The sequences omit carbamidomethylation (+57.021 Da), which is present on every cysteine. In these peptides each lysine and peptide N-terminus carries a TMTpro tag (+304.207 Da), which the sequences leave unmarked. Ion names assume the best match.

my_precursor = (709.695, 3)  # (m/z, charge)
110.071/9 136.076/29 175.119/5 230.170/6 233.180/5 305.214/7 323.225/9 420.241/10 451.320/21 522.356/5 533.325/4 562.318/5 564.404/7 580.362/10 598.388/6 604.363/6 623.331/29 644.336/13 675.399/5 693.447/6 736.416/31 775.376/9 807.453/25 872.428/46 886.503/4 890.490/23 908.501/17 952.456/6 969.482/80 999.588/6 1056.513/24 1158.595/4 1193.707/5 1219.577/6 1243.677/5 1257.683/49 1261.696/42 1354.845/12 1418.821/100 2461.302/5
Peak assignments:
y1: 175.119
y6: 644.336
y7: 775.376
y8: 872.428
y9: 969.482
y10: 1056.513
y11: 1219.577
b4: 623.331
b5: 736.416
b6: 807.453
b7: 908.501
b9: 1158.595
y9-NH3: 952.456
b7-H2O: 890.490
Imm-Y: 136.076
intact tag: 305.214
Candidate: SSSGLATYSPPMGPVSER
Match confidence: 0.99
Mods: only the fixed ones
Monoisotopic mass: 2126.0639 Da
Share of listed intensity explained: 51%
Cleavages seen: 10 of 17
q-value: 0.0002
Species: Rattus norvegicus
Neutral mass: 2126.063 Da
Residues the ladder does not order: S1-G4, G13-E17

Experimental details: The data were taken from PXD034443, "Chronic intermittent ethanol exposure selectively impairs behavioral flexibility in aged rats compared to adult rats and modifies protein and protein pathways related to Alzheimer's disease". Organism: Rattus norvegicus. Conditions of this sample: material: hippocampus; time: aged (70 weeks old at start); tmt mix: ethanol gavage and water gavage rats; fraction: 24. For digestion, trypsin was used. Spectra were acquired on Q Exactive HF.